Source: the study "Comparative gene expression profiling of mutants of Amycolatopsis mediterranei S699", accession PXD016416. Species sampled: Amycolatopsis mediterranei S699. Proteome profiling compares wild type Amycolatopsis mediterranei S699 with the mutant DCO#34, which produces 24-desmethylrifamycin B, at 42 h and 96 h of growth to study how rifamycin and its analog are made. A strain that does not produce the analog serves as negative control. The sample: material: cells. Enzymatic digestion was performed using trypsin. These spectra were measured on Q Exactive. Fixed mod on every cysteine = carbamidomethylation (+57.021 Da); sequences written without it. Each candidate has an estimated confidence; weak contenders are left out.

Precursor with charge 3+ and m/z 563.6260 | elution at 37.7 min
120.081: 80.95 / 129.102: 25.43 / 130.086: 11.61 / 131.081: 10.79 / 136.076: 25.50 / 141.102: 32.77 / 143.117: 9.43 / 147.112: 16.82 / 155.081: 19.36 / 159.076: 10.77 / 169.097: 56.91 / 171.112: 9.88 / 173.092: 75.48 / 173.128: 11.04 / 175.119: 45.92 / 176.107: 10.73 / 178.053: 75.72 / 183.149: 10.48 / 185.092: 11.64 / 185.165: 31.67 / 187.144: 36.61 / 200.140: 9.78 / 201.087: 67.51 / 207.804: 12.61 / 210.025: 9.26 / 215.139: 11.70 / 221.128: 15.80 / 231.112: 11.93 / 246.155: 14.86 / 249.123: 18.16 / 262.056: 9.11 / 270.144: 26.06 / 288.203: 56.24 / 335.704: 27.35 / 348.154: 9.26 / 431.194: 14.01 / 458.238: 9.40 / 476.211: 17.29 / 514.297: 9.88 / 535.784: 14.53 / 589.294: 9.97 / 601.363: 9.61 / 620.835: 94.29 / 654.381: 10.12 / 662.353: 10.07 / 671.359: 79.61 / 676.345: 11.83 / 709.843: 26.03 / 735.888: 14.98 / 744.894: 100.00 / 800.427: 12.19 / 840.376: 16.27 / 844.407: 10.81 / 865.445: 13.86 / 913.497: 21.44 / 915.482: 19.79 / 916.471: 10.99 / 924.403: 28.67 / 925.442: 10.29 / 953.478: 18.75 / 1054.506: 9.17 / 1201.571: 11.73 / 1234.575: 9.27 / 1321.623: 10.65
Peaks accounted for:
120.081: immonium F
131.081: GT-28 internal
143.117: IG-28 internal
159.076: GT internal
171.112: IG internal
173.092: a2
175.119: y1
185.092: SP internal
187.144: TI-28 internal
201.087: b2
215.139: TI internal
221.128: FT-28 internal
231.112: FT-18 internal
249.123: FT internal
288.203: y2
335.704: y5^2
348.154: b3
431.194: b4-18
514.297: y4
535.784: y9^2
620.835: y11^2
662.353: y12-18^2
671.359: y12^2
735.888: y13-18^2
744.894: y13^2
865.445: y7-17
Match: AEFTIGTSPDRPEIR
Confidence: confident, 99%
Other possibilities: none in contention
PTMs: none; Elemental formula: C73H117N21O25; Calculated mass: 1687.8529 Da; Mass error: +1.9 ppm; Cleavages seen: 8 of 14; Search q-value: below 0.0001; Residues the ladder does not order: A1-E2, I5-G6, T7-D10, P12-E13